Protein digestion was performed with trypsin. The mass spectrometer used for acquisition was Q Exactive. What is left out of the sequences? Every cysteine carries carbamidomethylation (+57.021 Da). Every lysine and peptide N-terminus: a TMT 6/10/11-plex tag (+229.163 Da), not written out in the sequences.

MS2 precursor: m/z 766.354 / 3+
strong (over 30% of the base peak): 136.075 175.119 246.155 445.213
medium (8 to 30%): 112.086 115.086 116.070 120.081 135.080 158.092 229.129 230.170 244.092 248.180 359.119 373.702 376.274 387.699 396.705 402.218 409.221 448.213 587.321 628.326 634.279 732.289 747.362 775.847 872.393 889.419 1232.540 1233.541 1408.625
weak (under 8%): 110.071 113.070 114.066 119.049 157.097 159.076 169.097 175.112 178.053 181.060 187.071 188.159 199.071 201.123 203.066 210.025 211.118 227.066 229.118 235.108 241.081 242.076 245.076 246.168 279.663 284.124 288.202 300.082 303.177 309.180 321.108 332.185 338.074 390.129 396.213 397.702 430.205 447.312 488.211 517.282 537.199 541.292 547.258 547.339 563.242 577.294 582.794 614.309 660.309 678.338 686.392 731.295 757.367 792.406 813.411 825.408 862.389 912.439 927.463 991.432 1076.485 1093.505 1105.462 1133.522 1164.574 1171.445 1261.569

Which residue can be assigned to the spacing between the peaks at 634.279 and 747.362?
A difference of 113.083 is observed; it matches leucine or isoleucine (L/I), residue mass 113.084.

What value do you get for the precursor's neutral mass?
The m/z less the proton mass (1.00728), all multiplied by 3, is 2296.040 Da.

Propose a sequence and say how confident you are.
GDRSEDFGVNEDLADSDAR (prob. 99%)

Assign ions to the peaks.
y(1) 175.12, y(2) 246.16, y(4) 448.21, y(5) 563.24, y(6) 634.28, y(7) 747.36, y(8) 862.39, y(9) 991.43, y(10) 1105.46, y(12) 1261.57, y(13) 1408.63, b(2) 402.22, b(3)++ 279.66, b(5)++ 387.70, b(6) 889.42, b(6)++ 445.21, b(8) 1093.51, b(8)++ 547.26, b(12)++ 775.85, y(1)-NH3 158.09, y(2)-NH3 229.13, y(4)-H2O 430.21, b(3)-NH3 541.29, b(4)-NH3 628.33, b(5)-NH3 757.37, b(6)-NH3 872.39, b(8)-NH3 1076.49, internal-GV 157.10, internal-AD-CO 159.08, internal-AD 187.07, internal-DL-CO 201.12, internal-DS 203.07, internal-ED-H2O 227.07, internal-DL 229.12, internal-NE 244.09, internal-ED 245.08, internal-NED 359.12, internal-DRSE 488.21, imm(R-NH3) 112.09, imm(F) 120.08, cleaved tag 230.17

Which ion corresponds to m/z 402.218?
The signal at m/z 402.218 is annotated b(2): the first 2 residues (GD), charge 1+.